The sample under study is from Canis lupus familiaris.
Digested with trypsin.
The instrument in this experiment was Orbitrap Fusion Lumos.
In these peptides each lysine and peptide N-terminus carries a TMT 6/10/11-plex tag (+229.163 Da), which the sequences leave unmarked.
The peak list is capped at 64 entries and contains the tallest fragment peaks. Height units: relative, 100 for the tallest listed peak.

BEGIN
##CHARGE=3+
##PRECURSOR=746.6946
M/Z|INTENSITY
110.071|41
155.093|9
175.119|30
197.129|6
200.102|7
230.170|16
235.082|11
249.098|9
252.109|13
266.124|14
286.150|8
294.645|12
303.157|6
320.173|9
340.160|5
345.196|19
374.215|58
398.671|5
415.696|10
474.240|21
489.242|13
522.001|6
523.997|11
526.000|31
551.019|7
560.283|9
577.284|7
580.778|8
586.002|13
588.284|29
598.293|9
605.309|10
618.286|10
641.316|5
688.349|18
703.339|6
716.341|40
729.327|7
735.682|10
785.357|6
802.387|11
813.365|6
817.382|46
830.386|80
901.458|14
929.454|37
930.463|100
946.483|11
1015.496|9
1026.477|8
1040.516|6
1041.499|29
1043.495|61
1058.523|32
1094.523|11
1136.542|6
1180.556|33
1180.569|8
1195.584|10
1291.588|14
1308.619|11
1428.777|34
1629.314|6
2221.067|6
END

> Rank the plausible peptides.
DENQNVNHQLAQEDAQR [secure]

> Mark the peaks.
H immonium = 110.071, y1 = 175.119, AQ internal = 200.102, intact tag = 230.170, NH internal = 252.109, HQ internal = 266.124, y2-NH3 = 286.150, b1 = 345.196, y3 = 374.215, b2 = 474.240, y4 = 489.242, a3 = 560.283, b3 = 588.284, y10(2+) = 598.293, y5 = 618.286, a4 = 688.349, b4 = 716.341, b12-NH3(2+) = 802.387, b5-NH3 = 813.365, y7 = 817.382, b5 = 830.386, a6 = 901.458, b6 = 929.454, y8 = 930.463, a7 = 1015.496, b7-NH3 = 1026.477, y9-H2O = 1040.516, y9-NH3 = 1041.499, b7 = 1043.495, y9 = 1058.523, b8 = 1180.556, y10 = 1195.584, b9-NH3 = 1291.588, b9 = 1308.619

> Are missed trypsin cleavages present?
The peptide contains none.